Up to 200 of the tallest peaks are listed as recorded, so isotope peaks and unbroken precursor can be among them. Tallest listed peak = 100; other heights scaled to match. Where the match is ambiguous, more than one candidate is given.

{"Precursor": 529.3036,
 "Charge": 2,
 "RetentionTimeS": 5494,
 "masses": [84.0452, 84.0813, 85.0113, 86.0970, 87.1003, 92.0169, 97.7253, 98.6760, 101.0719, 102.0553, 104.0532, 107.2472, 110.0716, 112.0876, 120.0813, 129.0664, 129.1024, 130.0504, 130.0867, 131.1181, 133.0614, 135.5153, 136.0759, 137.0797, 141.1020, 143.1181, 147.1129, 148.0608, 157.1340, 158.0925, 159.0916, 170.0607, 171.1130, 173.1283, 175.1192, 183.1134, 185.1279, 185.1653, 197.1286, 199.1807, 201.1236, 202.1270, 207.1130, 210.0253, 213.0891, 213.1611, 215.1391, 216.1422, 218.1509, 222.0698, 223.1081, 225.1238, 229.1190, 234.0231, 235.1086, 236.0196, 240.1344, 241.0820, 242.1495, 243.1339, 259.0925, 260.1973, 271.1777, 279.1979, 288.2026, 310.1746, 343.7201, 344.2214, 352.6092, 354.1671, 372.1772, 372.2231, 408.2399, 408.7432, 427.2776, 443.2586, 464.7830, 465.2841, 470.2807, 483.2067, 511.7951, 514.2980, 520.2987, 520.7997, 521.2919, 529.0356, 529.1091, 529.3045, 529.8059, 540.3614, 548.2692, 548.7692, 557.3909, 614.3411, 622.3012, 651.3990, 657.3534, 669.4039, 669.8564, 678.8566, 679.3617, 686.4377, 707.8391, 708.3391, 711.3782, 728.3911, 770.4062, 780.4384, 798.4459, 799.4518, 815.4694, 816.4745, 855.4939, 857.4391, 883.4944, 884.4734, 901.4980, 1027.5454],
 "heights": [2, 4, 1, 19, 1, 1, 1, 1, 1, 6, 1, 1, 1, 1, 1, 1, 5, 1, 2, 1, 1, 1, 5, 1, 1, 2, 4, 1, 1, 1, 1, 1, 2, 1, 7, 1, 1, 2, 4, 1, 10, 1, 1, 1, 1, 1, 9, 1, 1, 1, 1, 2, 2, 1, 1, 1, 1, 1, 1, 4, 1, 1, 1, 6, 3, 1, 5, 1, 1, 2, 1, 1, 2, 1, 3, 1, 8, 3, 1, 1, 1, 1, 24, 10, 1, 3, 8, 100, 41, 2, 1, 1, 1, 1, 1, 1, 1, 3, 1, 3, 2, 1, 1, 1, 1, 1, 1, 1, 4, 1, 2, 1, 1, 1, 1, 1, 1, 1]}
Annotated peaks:
175.12 → y1 +R
288.20 → y2 +L
557.39 → y4 +LR
279.20 → y4^2
686.44 → y5 +E
343.72 → y5^2
815.47 → y6 +E
408.24 → y6^2
464.78 → y7^2 +L
243.13 → b2 +EL
372.18 → b3 +E
770.41 → b6 +ELR
883.49 → b7 +L
158.09 → y1-17
271.18 → y2-17
427.28 → y3-17
540.36 → y4-17
669.40 → y5-17
798.45 → y6-17
225.12 → b2-18
354.17 → b3-18
483.21 → b4-18
102.06 → a1
215.14 → a2
855.49 → a7
520.30 → p-18^2
529.30 → p^2
241.08 → int(EE-18)
259.09 → int(EE)
84.05 → imm E-18
86.10 → imm L/I
112.09 → imm R-17
87.10 → imm L/I+i
216.14 → a2+i
344.22 → y5^2+i
408.74 → y6^2+i
465.28 → y7^2+i
520.80 → p-18^2+i
529.81 → p^2+i
799.45 → y6-17+i
816.47 → y6+i
Proposed peptide: ELEELRLR, 99%
Molecular formula: C45H80N14O15
Calculated monoisotopic mass: 1056.5928 Da
Matched intensity: 73%
Bond coverage: 6 of 7
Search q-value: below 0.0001

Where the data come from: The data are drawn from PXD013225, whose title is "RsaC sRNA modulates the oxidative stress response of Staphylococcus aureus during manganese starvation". Species sampled: Staphylococcus aureus. Protease: trypsin.